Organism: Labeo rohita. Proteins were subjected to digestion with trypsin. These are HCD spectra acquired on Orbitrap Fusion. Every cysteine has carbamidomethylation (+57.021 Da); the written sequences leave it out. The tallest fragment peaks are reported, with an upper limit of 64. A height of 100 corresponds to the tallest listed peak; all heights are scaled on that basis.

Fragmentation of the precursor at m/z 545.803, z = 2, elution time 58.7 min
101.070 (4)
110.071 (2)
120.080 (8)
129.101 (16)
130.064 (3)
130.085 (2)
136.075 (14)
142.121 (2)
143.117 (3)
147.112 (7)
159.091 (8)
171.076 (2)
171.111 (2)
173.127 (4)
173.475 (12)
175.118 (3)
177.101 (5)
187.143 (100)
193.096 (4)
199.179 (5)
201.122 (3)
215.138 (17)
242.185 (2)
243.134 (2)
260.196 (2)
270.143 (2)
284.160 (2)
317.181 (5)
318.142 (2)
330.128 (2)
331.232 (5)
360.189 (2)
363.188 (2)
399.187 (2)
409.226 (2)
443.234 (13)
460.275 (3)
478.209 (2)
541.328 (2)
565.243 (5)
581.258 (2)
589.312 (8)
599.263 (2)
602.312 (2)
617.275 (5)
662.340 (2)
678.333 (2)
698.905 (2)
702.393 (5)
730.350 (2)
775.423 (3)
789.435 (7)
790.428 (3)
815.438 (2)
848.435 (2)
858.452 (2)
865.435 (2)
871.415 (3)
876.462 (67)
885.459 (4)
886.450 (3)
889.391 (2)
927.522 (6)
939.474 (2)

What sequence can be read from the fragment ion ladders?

Neutral mass 1089.591 Da (precursor m/z 545.803, 2+).

From a start of water plus a proton (19.018), the y ions read from the C-terminal end:
y1 147.112: +128.094 = K
y2 260.196: +113.084 = L/I
y3 331.232: +71.036 = A
y4 460.275: +129.043 = E
y5 589.312: +129.037 = E
y6 702.393: +113.081 = L/I
y7 789.435: +87.042 = S
y8 876.462: +87.027 = S
Difference between MH+ and the last y ion: 214.14 = maybe L/I + T; order not shown

The steps fix [gap 214.14]SSLEEALK, where a mass stands for residues that they leave open. L stands for leucine or isoleucine, which have the same mass.

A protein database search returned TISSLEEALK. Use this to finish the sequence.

214.14 Da is TI, whose residues add up to 214.132.
The peptide's calculated mass is 1089.592 Da.

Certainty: confident
Assigned peaks:
- y1-H2O, 129.101
- y1-NH3, 130.085
- y1, 147.112
- internal IS-CO, 173.127
- a2, 187.143
- internal IS, 201.122
- b2, 215.138
- y2-H2O, 242.185
- internal LE, 243.134
- y2, 260.196
- b3-H2O, 284.160
- internal EEA, 330.128
- y3, 331.232
- y4, 460.275
- y5, 589.312
- y6, 702.393
- y7, 789.435
- y8-H2O, 858.452
- y8, 876.462